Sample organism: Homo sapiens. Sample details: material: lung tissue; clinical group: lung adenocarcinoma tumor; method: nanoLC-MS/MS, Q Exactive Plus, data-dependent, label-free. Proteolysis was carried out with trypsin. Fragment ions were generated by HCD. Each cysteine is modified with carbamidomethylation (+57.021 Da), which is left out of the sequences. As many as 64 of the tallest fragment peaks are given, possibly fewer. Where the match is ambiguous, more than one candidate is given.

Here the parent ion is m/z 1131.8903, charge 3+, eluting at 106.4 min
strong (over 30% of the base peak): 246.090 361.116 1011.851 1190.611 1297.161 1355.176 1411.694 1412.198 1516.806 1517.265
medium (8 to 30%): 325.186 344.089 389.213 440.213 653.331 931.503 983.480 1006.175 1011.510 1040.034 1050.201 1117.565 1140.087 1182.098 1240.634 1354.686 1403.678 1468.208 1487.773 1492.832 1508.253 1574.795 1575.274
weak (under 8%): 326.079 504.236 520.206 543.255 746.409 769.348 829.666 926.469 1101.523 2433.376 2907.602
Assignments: 389.21 is y(3) | 504.24 is y(4) | 931.50 is y(7) | 1117.57 is y(9) | 746.41 is y(12) 2+ | 926.47 is y(16) 2+ | 983.48 is y(17) 2+ | 1040.03 is y(18) 2+ | 1140.09 is y(20) 2+ | 1190.61 is y(21) 2+ | 1297.16 is y(23) 2+ | 1354.69 is y(24) 2+ | 1412.20 is y(25) 2+ | 1517.27 is y(27) 2+ | 1011.85 is y(27) 3+ | 1574.80 is y(28) 2+ | 246.09 is b(2) | 361.12 is b(3) | 1182.10 is y(21)-NH3 2+ | 1403.68 is y(25)-NH3 2+ | 1508.25 is y(27)-H2O 2+ | 344.09 is b(3)-NH3
Call: NMDPLN(deam)DNVTSLLNASSDKFVADLWKDVDR, 70% or NMDPLNDNVTSLLNASSDKFVADLWKDVDR picked at isotope +1, 15% or NMDPLNDN(deam)VTSLLNASSDKFVADLWKDVDR, 5%